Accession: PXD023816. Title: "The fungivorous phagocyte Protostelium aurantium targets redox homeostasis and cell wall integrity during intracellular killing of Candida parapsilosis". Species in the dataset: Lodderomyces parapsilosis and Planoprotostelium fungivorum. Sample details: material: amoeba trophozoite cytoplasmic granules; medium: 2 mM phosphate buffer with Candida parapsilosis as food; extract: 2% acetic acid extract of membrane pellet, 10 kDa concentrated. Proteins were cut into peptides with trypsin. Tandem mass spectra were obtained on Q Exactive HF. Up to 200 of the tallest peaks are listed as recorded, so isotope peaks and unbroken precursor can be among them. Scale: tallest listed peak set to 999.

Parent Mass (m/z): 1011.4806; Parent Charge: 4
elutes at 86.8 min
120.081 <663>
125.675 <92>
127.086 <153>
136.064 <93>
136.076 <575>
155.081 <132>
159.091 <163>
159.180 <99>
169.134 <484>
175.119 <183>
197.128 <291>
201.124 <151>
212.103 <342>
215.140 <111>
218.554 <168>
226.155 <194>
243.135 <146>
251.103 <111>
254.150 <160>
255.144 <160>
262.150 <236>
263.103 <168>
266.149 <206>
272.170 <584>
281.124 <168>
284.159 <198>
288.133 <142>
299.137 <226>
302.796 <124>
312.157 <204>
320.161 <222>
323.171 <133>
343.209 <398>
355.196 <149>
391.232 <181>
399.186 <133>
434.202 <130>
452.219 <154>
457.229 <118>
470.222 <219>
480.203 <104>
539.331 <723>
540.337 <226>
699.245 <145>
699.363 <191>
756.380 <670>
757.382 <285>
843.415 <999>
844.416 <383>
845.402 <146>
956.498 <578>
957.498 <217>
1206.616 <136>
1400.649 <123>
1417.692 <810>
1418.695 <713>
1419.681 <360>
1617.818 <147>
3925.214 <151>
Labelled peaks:
* 175.119 = y1+
* 272.170 = y2+
* 343.209 = y3+
* 539.331 = y5+
* 699.363 = y6+
* 756.380 = y7+
* 843.415 = y8+
* 956.498 = y9+
* 1417.692 = y13+
* 1617.818 = y15+
* 255.144 = y2-NH3+
* 1400.649 = y13-NH3+
* 288.133 = b3-H2O+
* 127.086 = int GP-CO
* 155.081 = int GP
* 169.134 = int PV-CO
* 197.128 = int PV
* 201.124 = int SL
* 212.103 = int PN
* 215.140 = int LT
* 243.135 = int LE
* 251.103 = int YS
* 254.150 = int GPV
* 263.103 = int FD
* 266.149 = int PVS-H2O
* 281.124 = int PNS-H2O
* 284.159 = int PVS
* 299.137 = int PNS
* 120.081 = imm(F)
* 136.076 = imm(Y)
* 540.337 = y5+ 13C
* 757.382 = y7+ 13C
* 844.416 = y8+ 13C
* 957.498 = y9+ 13C
* 1418.695 = y13+ 13C
Ranked matches: {"GTFDYDYYSFAASDLTILEGPVSLPNSYLSGC(+57.02)PVAPR": 0.90}
Monoisotopic mass: 4041.8983 Da; Error: -1.2 ppm; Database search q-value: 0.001; From protein: Uncharacterized protein (PROFUN_12677, A0A2P6N725); Observed mass: 4041.893 Da; Order taken from the database: G1-V22, S23-L24, P25-Y28, P33-V34